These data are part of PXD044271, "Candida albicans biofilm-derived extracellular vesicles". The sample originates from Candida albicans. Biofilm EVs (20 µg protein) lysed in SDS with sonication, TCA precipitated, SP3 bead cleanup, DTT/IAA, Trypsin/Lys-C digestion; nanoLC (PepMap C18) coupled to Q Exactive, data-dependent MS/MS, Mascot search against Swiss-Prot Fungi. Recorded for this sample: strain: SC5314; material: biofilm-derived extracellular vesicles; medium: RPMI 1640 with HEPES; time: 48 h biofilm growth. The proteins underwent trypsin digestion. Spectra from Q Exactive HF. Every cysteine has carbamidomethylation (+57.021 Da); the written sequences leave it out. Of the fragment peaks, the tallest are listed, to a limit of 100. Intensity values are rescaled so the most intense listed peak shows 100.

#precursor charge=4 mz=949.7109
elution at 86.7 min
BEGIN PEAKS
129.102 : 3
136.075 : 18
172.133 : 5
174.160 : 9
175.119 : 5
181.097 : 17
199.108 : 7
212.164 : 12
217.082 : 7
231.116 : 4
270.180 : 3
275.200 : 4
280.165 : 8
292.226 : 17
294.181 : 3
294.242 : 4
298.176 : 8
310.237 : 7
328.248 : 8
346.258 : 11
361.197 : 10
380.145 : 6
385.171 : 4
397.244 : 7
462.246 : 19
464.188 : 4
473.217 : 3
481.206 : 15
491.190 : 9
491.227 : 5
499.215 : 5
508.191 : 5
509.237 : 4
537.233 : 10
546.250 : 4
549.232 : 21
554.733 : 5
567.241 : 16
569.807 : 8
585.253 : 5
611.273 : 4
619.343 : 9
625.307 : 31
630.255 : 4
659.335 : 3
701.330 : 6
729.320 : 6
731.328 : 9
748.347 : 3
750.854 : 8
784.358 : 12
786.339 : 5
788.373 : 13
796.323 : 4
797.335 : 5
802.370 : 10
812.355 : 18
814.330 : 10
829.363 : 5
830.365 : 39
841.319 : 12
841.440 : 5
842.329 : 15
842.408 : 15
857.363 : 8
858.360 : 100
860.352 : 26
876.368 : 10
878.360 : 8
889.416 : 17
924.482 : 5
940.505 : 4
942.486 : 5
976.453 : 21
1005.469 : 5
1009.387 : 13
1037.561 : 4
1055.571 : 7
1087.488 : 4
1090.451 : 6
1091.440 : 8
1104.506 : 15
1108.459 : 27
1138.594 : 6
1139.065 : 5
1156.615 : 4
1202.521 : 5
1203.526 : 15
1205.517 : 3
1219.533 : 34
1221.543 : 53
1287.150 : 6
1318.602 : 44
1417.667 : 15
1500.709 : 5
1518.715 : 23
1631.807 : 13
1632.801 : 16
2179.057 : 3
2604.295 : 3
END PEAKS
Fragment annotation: 136.08 (Imm-Y), 175.12 (y1+), 181.10 (PT-H2O internal), 199.11 (PT internal), 217.08 (b2+), 231.12 (MV internal), 280.17 (PTV-H2O internal), 298.18 (PTV internal), 361.20 (y2+), 380.15 (b3+), 385.17 (PGTE internal), 397.24 (PTVV internal), 462.25 (y3+), 499.22 (PGTEN internal), 625.31 (y4+), 630.26 (PGTENM internal), 750.85 (y12-H2O++), 788.37 (y5+), 860.35 (b8-H2O+), 878.36 (b8+), 889.42 (y6+), 976.45 (y7+), 1009.39 (b9+), 1087.49 (y8-NH3+), 1090.45 (b10-H2O+), 1091.44 (b10-NH3+), 1104.51 (y8+), 1108.46 (b10+), 1202.52 (y9-NH3+), 1203.53 (b11-H2O+), 1219.53 (y9+), 1221.54 (b11+), 1287.15 (y24++), 1318.60 (b12+), 1417.67 (y11+), 1500.71 (b14-H2O+), 1518.72 (b14+), 1631.81 (y13+), 1632.80 (y13+ 13C)
Best hit: TDYPGTENMVIPTVVGGGSTSVITVVDQSTYYTWR with an M+2 precursor
ID confidence: 99%
Formula: C168H257N41O57S
Protein: Secreted beta-glucosidase SUN41 (SUN41, Q59NP5)
Position in protein: 275-309
Measured neutral mass: 3794.814 Da (M+2 peak)
Residues whose order the peaks leave open: T1-D2, P4-N8, T13-V14, V15-V22, I23-T24